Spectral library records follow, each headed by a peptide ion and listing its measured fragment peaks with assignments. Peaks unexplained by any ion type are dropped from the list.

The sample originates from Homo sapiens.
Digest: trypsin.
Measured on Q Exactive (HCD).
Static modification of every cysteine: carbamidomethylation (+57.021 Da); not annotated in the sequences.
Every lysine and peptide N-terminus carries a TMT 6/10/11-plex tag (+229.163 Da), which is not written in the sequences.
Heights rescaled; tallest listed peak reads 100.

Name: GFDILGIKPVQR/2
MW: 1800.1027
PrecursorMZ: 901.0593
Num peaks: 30
120.081 4 imm. F
175.120 22 y1
230.171 100 intact tag
287.192 18 b1
406.268 9 a2
434.264 8 b2
499.298 26 y4
549.287 97 b3
626.922 15 y9^2+
651.916 13 b8^2+
662.370 21 b4
747.459 3 a5
749.976 4 b10^2+
775.449 14 b5
813.990 3 b11^2+
832.478 15 b6
839.525 4 y5-17
856.557 11 y5
892.051 9 precursor-18^2+
892.549 19 precursor-17^2+
893.050 25 precursor-17^2+ iso1
945.565 12 b7
969.637 8 y6
1009.629 3 y7-17
1026.660 28 y7
1139.747 19 y8
1252.833 40 y9
1302.820 7 b8
1367.835 9 y10
1514.904 8 y11
Certainty: 0.99

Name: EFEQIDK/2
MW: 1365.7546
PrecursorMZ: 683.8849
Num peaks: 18
101.071 7 imm. Q
102.056 5 imm. E
120.081 2 imm. F
230.171 100 intact tag
331.219 9 a1
359.213 20 b1
376.276 54 y1
478.289 4 a2
491.303 11 y2
506.280 4 b2
604.388 5 y3
607.332 2 a3
635.324 12 b3
732.444 4 y4
735.392 4 a4
763.382 13 b4
876.458 6 b5
991.495 13 b6
Certainty: 0.99

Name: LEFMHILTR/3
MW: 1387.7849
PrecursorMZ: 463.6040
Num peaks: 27
102.055 3 imm. E
104.053 14 imm. M
110.072 100 imm. H
112.087 3 imm. R-17
120.081 27 imm. F
158.093 6 y1-17
175.119 29 y1
199.182 3 IL-28 internal
215.141 2 LT internal
223.155 10 HI-28 internal
227.177 2 IL internal
230.171 20 intact tag
251.150 6 HI internal
259.141 12 y2-17
276.167 2 y2
315.259 11 a1
320.201 6 y5^2+
343.254 24 b1
372.224 2 y3-17
389.251 28 y3
444.302 7 a2
472.298 55 b2
502.336 34 y4
591.372 17 a3
619.368 48 b3
639.397 11 y5
750.408 20 b4
Certainty: 0.99

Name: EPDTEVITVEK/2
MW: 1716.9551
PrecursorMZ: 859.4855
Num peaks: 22
102.056 6 imm. E
213.087 4 PD internal
230.171 100 intact tag
314.134 4 PDT internal
331.218 35 a1
359.214 57 b1
376.277 42 y1
443.176 7 PDTE internal
505.320 16 y2
542.244 7 PDTEV internal
571.294 24 b3
604.390 8 y3
672.342 4 b4
705.435 18 y4
773.389 4 a5
801.381 15 b5
818.522 13 y5
850.480 6 precursor-18^2+
900.453 14 b6
917.595 7 y6
1013.539 10 b7
1359.758 20 y10
Certainty: 0.99

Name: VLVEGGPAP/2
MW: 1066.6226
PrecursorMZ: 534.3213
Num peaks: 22
102.055 15 imm. E
116.071 97 y1
155.081 3 GP internal
169.097 7 y2-18
187.108 5 y2
212.102 5 GGP internal
226.119 2 GPA internal
230.171 28 intact tag
301.245 11 a1
329.239 33 b1
414.329 3 a2
442.323 50 b2
513.397 3 a3
541.392 47 b3
642.438 2 a4
670.434 22 b4
709.444 3 b5-18
727.456 26 b5
756.481 12 a6
766.474 12 b6-18
784.478 100 b6
881.528 3 b7
Certainty: 0.99